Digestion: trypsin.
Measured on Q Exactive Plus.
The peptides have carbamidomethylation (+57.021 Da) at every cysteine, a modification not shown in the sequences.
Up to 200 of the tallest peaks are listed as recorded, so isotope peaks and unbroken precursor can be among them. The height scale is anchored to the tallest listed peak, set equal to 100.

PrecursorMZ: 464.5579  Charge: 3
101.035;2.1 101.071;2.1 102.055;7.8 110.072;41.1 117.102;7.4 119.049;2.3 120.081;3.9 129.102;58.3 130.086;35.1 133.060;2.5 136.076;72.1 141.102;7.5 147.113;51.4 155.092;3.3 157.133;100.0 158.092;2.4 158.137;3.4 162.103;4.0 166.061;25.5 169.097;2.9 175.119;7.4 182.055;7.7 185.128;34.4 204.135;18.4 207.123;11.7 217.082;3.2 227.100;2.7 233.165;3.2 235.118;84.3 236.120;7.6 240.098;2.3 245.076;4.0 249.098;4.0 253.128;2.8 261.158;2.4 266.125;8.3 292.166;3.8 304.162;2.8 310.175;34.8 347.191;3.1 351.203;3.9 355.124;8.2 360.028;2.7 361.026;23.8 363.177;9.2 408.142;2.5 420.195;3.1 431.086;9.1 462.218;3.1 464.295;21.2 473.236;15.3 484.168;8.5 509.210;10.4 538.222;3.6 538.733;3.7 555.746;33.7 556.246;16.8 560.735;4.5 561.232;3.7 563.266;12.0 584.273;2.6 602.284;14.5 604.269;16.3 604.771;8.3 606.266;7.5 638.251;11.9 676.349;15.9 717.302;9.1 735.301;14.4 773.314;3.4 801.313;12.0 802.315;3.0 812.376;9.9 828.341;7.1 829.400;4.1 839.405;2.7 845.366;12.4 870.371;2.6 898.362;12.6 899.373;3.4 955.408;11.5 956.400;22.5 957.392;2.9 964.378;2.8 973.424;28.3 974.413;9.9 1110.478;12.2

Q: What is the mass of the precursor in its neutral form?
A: 1390.652 Da [(m/z − 1.00728) × 3].

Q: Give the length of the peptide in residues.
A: Residues: 11.

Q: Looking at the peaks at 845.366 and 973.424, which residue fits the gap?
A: The spacing comes out at 128.058. That corresponds to glutamine (Q), residue mass 128.059.

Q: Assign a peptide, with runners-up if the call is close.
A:
1) LAPHQQDEYYK - 99%

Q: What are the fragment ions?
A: 157.133 a2, 235.118 internal PH, 136.076 Imm-Y, 129.102 y1-H2O, 147.113 y1, 110.072 Imm-H, 130.086 y1-NH3, 310.175 y2, 185.128 b2, 555.746 y8^2, 973.424 y7, 956.400 y7-NH3, 556.246 y8^2 13C, 604.269 y9^2, 473.236 y3, 602.284 y4, 735.301 internal PHQQDE, 845.366 y6, 1110.478 y8, 207.123 internal PH-CO, 955.408 y7-H2O, 509.210 internal HQQD, 363.177 internal PHQ, 717.302 y5, 604.771 y9^2 13C, 266.125 internal HQ, 102.055 Imm-E, 236.120 internal PH 13C, 141.102 internal AP-CO, 606.266 internal PHQQD, 828.341 y6-NH3, 245.076 internal DE, 292.166 y2-H2O, 158.137 a2 13C, 217.082 internal DE-CO, 169.097 internal AP, 584.273 y4-H2O, 408.142 internal DEY, 101.071 Imm-Q

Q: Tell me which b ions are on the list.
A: b2.

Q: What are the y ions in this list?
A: y1, y2, y3, y4, y5, y6, y7, y8 and y9.

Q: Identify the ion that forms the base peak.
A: The ion a2 accounts for m/z 157.133: the first 2 residues (LA), charge 1+, minus CO.